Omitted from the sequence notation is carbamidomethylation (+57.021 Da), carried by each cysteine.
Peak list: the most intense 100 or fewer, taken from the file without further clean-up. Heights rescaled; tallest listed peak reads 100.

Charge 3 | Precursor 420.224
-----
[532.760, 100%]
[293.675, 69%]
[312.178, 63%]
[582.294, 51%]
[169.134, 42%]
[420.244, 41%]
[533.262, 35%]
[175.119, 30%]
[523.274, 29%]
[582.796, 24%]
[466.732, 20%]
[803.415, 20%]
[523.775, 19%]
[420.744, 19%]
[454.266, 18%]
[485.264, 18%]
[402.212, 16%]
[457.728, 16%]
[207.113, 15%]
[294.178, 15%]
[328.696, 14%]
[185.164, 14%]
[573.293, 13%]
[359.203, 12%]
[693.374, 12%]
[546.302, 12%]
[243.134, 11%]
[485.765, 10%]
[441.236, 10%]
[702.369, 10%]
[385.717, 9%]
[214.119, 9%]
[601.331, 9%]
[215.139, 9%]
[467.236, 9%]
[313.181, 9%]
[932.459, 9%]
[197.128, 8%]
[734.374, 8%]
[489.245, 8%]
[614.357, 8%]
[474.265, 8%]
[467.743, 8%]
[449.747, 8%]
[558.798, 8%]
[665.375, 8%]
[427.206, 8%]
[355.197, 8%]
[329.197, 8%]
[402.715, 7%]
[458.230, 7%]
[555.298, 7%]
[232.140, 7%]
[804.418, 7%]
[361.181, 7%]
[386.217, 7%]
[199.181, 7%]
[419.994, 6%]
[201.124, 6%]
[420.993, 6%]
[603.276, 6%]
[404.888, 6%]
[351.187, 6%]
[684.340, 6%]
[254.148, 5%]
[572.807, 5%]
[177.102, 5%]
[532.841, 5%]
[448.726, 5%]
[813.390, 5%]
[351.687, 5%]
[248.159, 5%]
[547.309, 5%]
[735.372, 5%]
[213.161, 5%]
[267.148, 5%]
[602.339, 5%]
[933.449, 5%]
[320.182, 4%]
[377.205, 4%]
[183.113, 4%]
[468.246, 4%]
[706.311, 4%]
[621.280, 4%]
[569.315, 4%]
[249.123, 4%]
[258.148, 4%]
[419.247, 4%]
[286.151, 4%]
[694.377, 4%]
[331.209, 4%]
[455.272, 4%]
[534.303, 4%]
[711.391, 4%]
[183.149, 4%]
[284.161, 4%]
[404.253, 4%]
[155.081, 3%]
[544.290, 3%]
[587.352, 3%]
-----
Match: GGVIETFKDHR
Posterior probability: 99%
Modifications: none | Cleavages seen: 9 of 10 | Protein match: 3-phosphoshikimate 1-carboxyvinyltransferase (aroA, O67494) | Location: 380-390 | Protein's organism: Aquifex aeolicus | Residues the ladder does not order: none
Explained peaks:
312.178  y2
175.119  y1
523.274  y8^2+
466.732  y7^2+
803.415  y6
523.775  y8^2+ isotope
402.212  y6^2+
457.728  y7-H2O^2+
702.369  y5
214.119  b3
467.236  y7^2+ isotope
313.181  y2 isotope
932.459  y7
427.206  y3
402.715  y6^2+ isotope
458.230  y7-H2O^2+ isotope
555.298  y4
804.418  y6 isotope
572.807  y9^2+

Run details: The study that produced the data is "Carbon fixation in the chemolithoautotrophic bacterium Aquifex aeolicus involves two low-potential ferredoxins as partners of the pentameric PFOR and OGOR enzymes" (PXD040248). Sample source (organism): Aquifex aeolicus. Sample conditions: strain: VF5; material: cells; medium: SME mineral medium with H2/CO2 and thiosulfate; time: late exponential phase; extract: soluble fraction. The protein sample was treated with trypsin for digestion. Tandem mass spectra were obtained on Q Exactive by means of HCD fragmentation.